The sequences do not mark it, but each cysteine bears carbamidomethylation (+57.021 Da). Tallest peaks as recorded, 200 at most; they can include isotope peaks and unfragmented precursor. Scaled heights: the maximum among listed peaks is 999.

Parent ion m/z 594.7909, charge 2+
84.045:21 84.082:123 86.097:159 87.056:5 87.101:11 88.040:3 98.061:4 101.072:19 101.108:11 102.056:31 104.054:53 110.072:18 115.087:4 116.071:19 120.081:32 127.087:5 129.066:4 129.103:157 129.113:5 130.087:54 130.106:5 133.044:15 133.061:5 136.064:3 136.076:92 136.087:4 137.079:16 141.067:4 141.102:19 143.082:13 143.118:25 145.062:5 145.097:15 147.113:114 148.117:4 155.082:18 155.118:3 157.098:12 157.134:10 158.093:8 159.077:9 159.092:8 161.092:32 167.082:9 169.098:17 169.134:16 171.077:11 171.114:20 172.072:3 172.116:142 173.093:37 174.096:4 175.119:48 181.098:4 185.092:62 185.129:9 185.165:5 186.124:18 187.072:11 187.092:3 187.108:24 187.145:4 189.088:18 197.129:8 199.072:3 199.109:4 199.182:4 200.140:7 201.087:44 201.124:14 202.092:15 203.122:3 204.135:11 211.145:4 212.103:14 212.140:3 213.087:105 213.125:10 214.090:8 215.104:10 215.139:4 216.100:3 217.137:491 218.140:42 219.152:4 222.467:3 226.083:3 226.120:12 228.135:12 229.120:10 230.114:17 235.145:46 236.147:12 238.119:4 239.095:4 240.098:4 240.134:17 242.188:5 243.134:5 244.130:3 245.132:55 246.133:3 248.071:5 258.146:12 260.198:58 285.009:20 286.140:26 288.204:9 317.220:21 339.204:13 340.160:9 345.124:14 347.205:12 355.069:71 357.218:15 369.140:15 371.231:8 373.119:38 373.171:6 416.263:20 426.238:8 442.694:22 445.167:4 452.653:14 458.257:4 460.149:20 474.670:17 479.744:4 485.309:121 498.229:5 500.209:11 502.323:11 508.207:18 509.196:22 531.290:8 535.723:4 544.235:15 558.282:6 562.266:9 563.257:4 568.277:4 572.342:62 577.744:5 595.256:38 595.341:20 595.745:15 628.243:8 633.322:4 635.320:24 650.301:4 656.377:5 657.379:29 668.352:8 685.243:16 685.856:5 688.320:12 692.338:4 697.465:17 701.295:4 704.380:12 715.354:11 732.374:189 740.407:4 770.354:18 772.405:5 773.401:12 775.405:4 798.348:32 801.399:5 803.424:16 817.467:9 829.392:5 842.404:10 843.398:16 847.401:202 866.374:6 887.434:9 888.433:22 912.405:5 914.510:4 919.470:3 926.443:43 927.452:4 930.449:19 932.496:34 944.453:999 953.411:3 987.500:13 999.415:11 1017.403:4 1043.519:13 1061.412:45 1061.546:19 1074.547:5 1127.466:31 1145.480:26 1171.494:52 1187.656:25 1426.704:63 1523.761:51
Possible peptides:
1. MIPDCSPAGLK 0.99
Mods: only the fixed ones
Molecular formula: C50H85N13O16S2
Calculated mass: 1187.5679 Da
Bond coverage: 8 of 10
Precursor neutral mass: 1187.567 Da
Specificity: one end was not made by the enzyme
Stretches of unproven order: M1-I2, P7-A8
Annotated peaks: y1 147.113; y2 260.198; y3 317.220; y5 485.309; y6 572.342; y7 732.374; y8 847.401; y9 944.453; b2 245.132; y1-H2O 129.103; y1-NH3 130.087; y2-H2O 242.188; y4-NH3 371.231; y8-H2O 829.392; y9-H2O 926.443; a2 217.137; int AG-CO 101.072; int AG 129.066; int PA-CO 141.102; int GL-CO 143.118; int SP-CO 157.098; int SP-H2O 167.082; int PA 169.098; int GL 171.114; int SP 185.092; int IP 211.145; int PD 213.087; int PAG 226.120; int CS 248.071; int PAGL 339.204; int CSP 345.124; int PDC 373.119; int PDCS 460.149; int PDCSPA 628.243; immonium K-NH3 84.082; immonium L/I 86.097; immonium D 88.040; immonium K 101.108; immonium M 104.054; immonium C(cam) 133.044; immonium L/I iso1 87.101; y1-H2O iso1 130.106; y1 iso1 148.117; int PD iso1 214.090; a2 iso1 218.140; b2 iso1 246.133; y9-H2O iso1 927.452

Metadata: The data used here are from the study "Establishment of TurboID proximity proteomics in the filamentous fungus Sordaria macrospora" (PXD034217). Organism(s): Sordaria macrospora. The study establishes TurboID-based proximity labeling (BioID) in the filamentous fungus Sordaria macrospora, using the STRIPAK complex interactor SCI1 as bait. Four biological replicates of a deletion strain complemented with SCI1-TurboID and four of a control strain expressing free TurboID were biotin-boosted, and biotinylated proteins were affinity-enriched and quantified label-free. Sample conditions: material: mycelium; medium: Sordaria Westergaard's medium with 50 nM biotin and 40 mg/L arginine; time: 4 days growth; treatment: biotin boost 10 µM, 30 min; extract: biotin affinity purification (Strep-Tactin). Proteolytic enzyme: trypsin. Spectra were acquired on Q Exactive HF. Charge deconvolution was applied to those fragments whose charge was readable.